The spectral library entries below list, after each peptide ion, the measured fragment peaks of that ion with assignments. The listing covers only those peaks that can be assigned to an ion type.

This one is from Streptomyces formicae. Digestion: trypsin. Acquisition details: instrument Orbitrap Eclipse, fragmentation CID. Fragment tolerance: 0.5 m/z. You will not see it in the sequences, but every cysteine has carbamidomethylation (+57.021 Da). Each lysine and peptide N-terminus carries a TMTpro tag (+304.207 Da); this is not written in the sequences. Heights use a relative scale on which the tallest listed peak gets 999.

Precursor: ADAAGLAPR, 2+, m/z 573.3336
255.12 144 y2-NH3
272.15 64 y2
376.27 105 b1
491.26 767 b2
513.33 72 y5
562.20 77 b3
564.40 746 parent-H2O^2
633.57 57 b4
655.40 999 y7
690.34 115 b5
770.40 124 y8
803.49 172 b6
874.56 581 b7
Assignment confidence: 0.99

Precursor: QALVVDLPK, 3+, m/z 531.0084
274.62 253 y2^2
331.26 37 y3^2
358.69 171 b4^2
408.26 177 b5^2
451.23 57 y1
452.18 11 y1+i
465.76 503 b6^2
478.76 29 y6-H2O^2
522.30 590 b7^2
548.34 999 y2
617.48 39 b3
661.47 18 y3
716.43 75 b4
717.44 19 b4+i
776.49 27 y4
815.52 20 b5
930.53 237 b6
931.45 83 b6+i
1043.56 104 b7
1044.57 26 b7+i
Assignment confidence: 0.99

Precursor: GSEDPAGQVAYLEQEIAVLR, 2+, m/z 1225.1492
458.33 23 y4
578.34 51 b3
579.32 24 b3+i
693.39 999 b4
694.36 346 b4+i
828.58 106 y7
829.53 52 y7+i
861.40 85 b6
862.34 36 b6+i
940.53 55 y8-NH3
957.54 116 y8
958.48 79 y8+i
1046.49 139 b8
1047.50 89 b8+i
1070.59 144 y9
1145.58 210 b9
1146.55 176 b9+i
1233.74 84 y10
1304.72 166 y11
1379.72 113 b11
1380.70 94 b11+i
1403.76 106 y12
1492.73 67 b12
1588.83 73 y14
1621.76 67 b13
1622.68 72 b13+i
1756.96 580 y16
1871.86 55 y17
Assignment confidence: 0.99

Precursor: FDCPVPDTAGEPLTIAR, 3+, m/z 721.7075
412.68 151 b4^2
462.22 460 b5^2
567.24 64 b2
611.81 124 y12-H2O^2
618.75 65 b8^2
620.86 785 y12^2
645.27 296 b9-H2O^2
654.81 130 b9^2
670.47 323 y6
671.46 184 y6+i
699.30 54 a3
727.34 333 b3
728.28 146 b3+i
747.33 73 b11^2
799.48 86 y7
800.50 51 y7+i
856.51 390 y8 or y16^2
923.51 999 b5
924.47 659 b5+i
927.62 70 y9
1222.62 52 y12-H2O
1223.64 86 y12-NH3
1240.67 479 y12
Assignment confidence: 0.99